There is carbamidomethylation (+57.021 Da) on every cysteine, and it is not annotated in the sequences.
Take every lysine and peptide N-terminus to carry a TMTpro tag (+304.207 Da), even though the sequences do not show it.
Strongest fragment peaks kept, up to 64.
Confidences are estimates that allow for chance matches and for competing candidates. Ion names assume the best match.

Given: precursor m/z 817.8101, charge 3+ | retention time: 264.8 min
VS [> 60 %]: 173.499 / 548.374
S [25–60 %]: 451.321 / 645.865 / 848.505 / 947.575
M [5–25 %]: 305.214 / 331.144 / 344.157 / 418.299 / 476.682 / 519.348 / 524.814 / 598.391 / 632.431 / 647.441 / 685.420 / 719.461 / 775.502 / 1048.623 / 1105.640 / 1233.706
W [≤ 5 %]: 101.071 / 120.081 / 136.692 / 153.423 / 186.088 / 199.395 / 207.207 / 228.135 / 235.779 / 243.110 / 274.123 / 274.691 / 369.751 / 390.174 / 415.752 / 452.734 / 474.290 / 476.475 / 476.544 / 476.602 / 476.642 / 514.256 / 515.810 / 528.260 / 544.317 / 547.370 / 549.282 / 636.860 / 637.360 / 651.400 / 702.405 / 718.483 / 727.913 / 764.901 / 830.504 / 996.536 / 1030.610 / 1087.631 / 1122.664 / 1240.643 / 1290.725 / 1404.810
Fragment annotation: [(451.321, "y1"), (548.374, "y2"), (274.691, "y2++"), (647.441, "y3"), (718.483, "y4"), (775.502, "y5"), (524.814, "y7++"), (702.405, "y11++"), (418.299, "b1"), (519.348, "b2"), (632.431, "b3"), (719.461, "b4"), (848.505, "b5"), (947.575, "b6"), (1048.623, "b7"), (1105.640, "b8"), (1233.706, "b9"), (1290.725, "b10"), (830.504, "b5-H2O"), (1030.610, "b7-H2O"), (1087.631, "b8-H2O"), (186.088, "internal GQ"), (228.135, "internal GAV"), (243.110, "internal GQG"), (274.123, "internal LC"), (331.144, "internal GLC"), (344.157, "internal TGQG"), (101.071, "Q immonium"), (305.214, "intact tag")]
Best candidate: LTLSEVTGQGLCIGAVPK [99%]
Error: +0.9 ppm
Bonds covered: 16 of 17
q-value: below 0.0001
Neutral mass: 2450.408 Da
Order taken from the database: C12-I13

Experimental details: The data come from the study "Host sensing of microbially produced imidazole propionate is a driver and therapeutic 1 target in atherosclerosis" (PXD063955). Sample: Mus musculus. Digestion: trypsin. Fragmentation: HCD; instrument: Orbitrap Fusion.